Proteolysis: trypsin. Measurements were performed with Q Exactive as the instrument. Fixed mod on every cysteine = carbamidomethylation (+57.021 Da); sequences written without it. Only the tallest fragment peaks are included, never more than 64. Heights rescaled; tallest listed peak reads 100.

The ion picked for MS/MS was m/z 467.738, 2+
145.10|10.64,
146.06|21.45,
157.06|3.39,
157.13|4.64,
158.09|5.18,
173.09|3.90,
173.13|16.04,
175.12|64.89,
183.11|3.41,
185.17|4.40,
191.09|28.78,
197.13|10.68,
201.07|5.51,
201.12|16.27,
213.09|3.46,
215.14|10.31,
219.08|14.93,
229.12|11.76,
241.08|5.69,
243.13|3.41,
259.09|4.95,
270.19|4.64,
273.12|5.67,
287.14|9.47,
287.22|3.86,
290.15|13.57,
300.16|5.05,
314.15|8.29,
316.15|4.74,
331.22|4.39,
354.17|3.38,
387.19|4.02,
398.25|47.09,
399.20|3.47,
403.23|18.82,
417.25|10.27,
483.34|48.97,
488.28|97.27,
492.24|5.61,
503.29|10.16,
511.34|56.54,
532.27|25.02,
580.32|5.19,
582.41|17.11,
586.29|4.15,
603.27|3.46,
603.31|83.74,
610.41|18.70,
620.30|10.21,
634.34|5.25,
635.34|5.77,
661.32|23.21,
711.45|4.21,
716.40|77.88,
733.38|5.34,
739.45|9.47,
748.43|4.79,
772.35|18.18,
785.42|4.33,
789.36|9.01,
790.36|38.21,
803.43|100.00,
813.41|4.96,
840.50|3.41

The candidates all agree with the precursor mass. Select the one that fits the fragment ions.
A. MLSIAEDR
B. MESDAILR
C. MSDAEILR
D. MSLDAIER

MSLDAIER, choice D. In terms of matched b and y ions, the counts are 4 for A, 2 for B, 4 for C and 7 for D.

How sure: very strong
Identified fragments: 158.09: y1-NH3 | 173.13: int SL-CO | 175.12: y1 | 183.11: int SL-H2O | 191.09: a2 | 201.07: b2-H2O | 201.12: int SL | 215.14: int IE-CO | 219.08: b2 | 229.12: int LD | 243.13: int IE | 287.14: y2-NH3 | 300.16: int LDA | 314.15: b3-H2O | 316.15: int SLD | 387.19: int SLDA | 417.25: y3 | 488.28: y4 | 586.29: y5-NH3 | 603.31: y5 | 716.40: y6 | 785.42: y7-H2O | 803.43: y7
Probably co-isolated: RIQLVEEELDR [z=3] - 270.19: b2 | 290.15: y2 | 398.25: b3 | 403.23: y3 | 511.34: b4 | 532.27: y4 | 610.41: b5 | 661.32: y5 | 739.45: b6 | 790.36: y6